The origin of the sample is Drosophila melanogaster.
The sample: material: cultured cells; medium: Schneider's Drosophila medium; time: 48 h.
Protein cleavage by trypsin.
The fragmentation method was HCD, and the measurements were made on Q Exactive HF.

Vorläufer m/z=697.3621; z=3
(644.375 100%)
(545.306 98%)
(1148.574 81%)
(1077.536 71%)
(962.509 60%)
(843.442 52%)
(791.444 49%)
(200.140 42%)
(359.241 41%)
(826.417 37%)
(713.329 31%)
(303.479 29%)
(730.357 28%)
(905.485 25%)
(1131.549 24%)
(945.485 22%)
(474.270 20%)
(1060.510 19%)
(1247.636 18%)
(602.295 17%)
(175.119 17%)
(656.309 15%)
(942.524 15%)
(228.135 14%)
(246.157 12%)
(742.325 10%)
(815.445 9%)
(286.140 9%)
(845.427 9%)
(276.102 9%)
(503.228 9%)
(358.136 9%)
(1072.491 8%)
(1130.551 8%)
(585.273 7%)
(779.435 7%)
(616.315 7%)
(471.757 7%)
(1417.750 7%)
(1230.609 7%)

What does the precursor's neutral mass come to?
Neutral mass: 2089.064 Da; formula: (m/z − 1.00728) × 3.

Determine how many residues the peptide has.
It has 21 residues.

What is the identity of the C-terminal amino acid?
Arginine (R)

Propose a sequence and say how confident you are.
NIGM(ox)AVAGLVADGNFVADIAR (very strong, 99%)

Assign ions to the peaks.
  175.119 y(1)
  246.157 y(2)
  359.241 y(3)
  474.270 y(4)
  545.306 y(5)
  644.375 y(6)
  791.444 y(7)
  905.485 y(8)
  962.509 y(9)
  1077.536 y(10)
  1148.574 y(11)
  1247.636 y(12)
  1417.750 y(14)
  228.135 b(2)
  503.228 b(5)
  602.295 b(6)
  730.357 b(8)
  843.442 b(9)
  945.485 y(9)-17
  1060.510 y(10)-17
  1131.549 y(11)-17
  1230.609 y(12)-17
  585.273 b(6)-17
  656.309 b(7)-17
  713.329 b(8)-17
  826.417 b(9)-17
  200.140 a(2)
  815.445 a(9)
  276.102 internal-GM(ox)A
  286.140 internal-VAD
  358.136 internal-ADGN

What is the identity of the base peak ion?
That's y(6) at m/z 644.375, in other words the last 6 residues (VADIAR), charge 1+.

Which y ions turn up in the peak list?
y1, y2, y3, y4, y5, y6, y7, y8, y9, y10, y11, y12 and y14.

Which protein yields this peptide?
Proteasome subunit alpha type-3 (Prosalpha7, Q9V5C6), residues 73 to 93.

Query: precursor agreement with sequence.
The theoretical value, m/z 697.3615, yields a relative error of +0.9 ppm.